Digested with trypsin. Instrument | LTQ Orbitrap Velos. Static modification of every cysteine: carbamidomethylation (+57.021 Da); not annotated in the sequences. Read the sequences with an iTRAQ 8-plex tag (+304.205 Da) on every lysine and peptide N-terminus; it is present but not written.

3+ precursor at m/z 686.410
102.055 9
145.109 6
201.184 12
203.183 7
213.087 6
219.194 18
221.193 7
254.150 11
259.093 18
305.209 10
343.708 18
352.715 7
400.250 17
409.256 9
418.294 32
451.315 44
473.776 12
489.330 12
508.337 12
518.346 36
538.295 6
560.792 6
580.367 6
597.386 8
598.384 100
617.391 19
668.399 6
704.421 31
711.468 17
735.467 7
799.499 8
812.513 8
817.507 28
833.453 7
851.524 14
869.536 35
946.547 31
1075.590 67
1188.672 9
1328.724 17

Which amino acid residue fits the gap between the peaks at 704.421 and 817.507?
Subtraction gives 113.086, which matches the residue mass of leucine or isoleucine (L/I) (113.084).

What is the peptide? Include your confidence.
  IAQSIEELGTIFK	0.99

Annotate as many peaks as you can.
- 598.38: y2
- 1075.59: b7
- 451.32: y1
- 869.54: y5
- 418.29: b1
- 946.55: b6
- 704.42: b4
- 817.51: b5
- 617.39: b3
- 259.09: int. EE
- 1328.72: b10-H2O
- 711.47: y3
- 851.52: y5-H2O
- 489.33: b2
- 305.21: tag ion
- 102.06: immonium E
- 1188.67: b8
- 812.51: y4
- 799.50: b5-H2O

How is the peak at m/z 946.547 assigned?
Ion: b6. m/z: 946.547. Corresponds to the first 6 residues (IAQSIE), charge 1+.

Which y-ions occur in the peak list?
y1, y2, y3, y4 and y5.